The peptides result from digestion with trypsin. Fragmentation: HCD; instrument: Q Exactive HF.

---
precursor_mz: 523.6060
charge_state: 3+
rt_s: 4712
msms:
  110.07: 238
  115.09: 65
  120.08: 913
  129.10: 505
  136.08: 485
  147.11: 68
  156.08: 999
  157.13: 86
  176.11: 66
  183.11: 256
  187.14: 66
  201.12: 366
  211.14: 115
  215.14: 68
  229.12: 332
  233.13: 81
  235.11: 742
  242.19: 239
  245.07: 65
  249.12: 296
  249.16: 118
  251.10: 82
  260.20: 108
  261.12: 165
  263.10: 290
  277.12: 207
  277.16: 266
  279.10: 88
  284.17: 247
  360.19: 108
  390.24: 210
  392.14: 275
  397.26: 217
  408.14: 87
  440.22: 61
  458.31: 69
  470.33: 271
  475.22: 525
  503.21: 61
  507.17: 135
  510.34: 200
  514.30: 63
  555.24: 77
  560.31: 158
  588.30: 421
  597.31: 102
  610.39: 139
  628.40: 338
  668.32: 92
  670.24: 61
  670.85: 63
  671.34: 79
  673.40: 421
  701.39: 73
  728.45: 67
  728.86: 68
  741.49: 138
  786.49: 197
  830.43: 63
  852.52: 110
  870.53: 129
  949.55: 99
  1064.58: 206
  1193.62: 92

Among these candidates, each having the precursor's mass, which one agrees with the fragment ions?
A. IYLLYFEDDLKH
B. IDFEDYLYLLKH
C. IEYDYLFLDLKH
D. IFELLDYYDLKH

B, sequence IDFEDYLYLLKH. b and y ions matched in the spectrum: 5 for A, 12 for B, 3 for C and 3 for D.

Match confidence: 99%
Fragment annotation: 156.08 -> y1, 120.08 -> Imm-F, 235.11 -> int(DF-CO), 136.08 -> Imm-Y, 673.40 -> y5, 588.30 -> y9-H2O++, 201.12 -> a2, 229.12 -> b2, 249.12 -> int(FE-CO), 263.10 -> int(DF), 277.16 -> int(YL), 284.17 -> y2, 242.19 -> int(LK), 110.07 -> Imm-H, 397.26 -> y3, 390.24 -> int(LYL), 277.12 -> int(FE), 1064.58 -> y8, 510.34 -> y4, 786.49 -> y6, 507.17 -> int(DFED), 249.16 -> int(YL-CO), 597.31 -> y9++, 949.55 -> y7, 1193.62 -> y9, 279.10 -> int(DY), 408.14 -> int(EDY), 251.10 -> int(DY-CO), 555.24 -> int(DYLY), 670.85 -> y10++, 440.22 -> int(YLY)